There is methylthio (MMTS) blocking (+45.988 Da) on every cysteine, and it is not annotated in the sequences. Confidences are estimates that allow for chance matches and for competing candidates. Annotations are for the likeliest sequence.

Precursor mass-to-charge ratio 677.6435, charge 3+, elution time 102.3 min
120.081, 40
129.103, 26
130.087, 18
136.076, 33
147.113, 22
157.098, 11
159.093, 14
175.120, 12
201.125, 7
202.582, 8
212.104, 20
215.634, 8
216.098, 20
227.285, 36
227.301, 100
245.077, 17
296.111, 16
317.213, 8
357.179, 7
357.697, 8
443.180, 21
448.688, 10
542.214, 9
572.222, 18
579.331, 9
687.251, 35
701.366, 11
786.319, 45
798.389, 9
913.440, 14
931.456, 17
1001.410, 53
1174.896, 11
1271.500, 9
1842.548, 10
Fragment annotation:
mz,ion
147.113,y1
296.111,y2
443.180,y3
572.222,y4
687.251,y5
786.319,y6
1001.410,y8
157.098,b2
701.366,b7
931.456,b9
130.087,y1-NH3
448.688,y7-H2O^2
913.440,b9-H2O
129.103,a2
201.125,int(TV)
212.104,int(GPG)
216.098,int(SQ)
245.077,int(DE)
120.081,F immonium
136.076,Y immonium
Likeliest peptide: VGPGINYETVSQVDEFCK (almost certain, 99%)
Formula: C88H135N21O30S2 | Monoisotopic mass: 2029.9125 Da | Matched intensity: 64% | Backbone bonds with an ion: 10 of 17 | Specificity: one end was not made by the enzyme | Order not fixed by the main ion series: V1-G2, P3-Y7, E8-T9, S11-Q12

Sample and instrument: Organism of origin: Arabidopsis thaliana. Sample details: strain: Col-0; material: seedlings, 7-day-old; extract: streptavidin pull-down of biotinylated proteins, on-bead trypsin digest. Digest: trypsin. MS2 spectra: HCD, acquired on Orbitrap Exploris 480.